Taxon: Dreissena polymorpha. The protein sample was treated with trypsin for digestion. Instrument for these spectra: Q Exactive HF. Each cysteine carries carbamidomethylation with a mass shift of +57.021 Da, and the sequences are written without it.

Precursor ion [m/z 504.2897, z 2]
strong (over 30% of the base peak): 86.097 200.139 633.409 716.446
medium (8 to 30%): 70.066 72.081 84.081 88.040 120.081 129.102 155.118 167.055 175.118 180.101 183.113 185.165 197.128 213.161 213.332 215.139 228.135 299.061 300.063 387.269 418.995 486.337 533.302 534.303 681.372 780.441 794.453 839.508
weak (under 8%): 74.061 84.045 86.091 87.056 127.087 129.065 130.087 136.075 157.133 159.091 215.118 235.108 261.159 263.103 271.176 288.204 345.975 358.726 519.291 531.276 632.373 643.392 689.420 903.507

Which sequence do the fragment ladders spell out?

The precursor is at m/z 504.2897, its charge is 2+, and its neutral mass is 1006.565 Da.

We read the y series from the C-terminus, starting from water plus a proton (19.018):
y1 175.118: +156.100 = R
y2 288.204: +113.086 = L/I
y3 387.269: +99.065 = V
y4 486.337: +99.068 = V
y5 633.409: +147.072 = F
y6 780.441: +147.032 = M(+15.99)
MH+ minus the last y ion: 227.13 = a gap that fits A + R, or L/I + N, or Q + V (order open)

Sequence with mass gaps: <227.13>M[+15.9949]FVVLR. Mass does not tell L from I, so L stands for either.

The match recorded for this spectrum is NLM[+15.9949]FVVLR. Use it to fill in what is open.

227.13 = NL (calculated 227.127)
The whole peptide comes to 1006.563 Da, against 1006.565 measured.

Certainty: 99%
Interpreted peaks: 72.081 (imm. V) | 86.097 (imm. L/I) | 87.056 (a1) | 120.081 (imm. F) | 175.118 (y1) | 185.165 (int. VL-CO) | 200.139 (a2) | 213.161 (int. VL) | 228.135 (b2) | 271.176 (y2-NH3) | 288.204 (y2) | 387.269 (y3) | 486.337 (y4) | 633.409 (y5) | 716.446 (y6-CH4SO) | 780.441 (y6)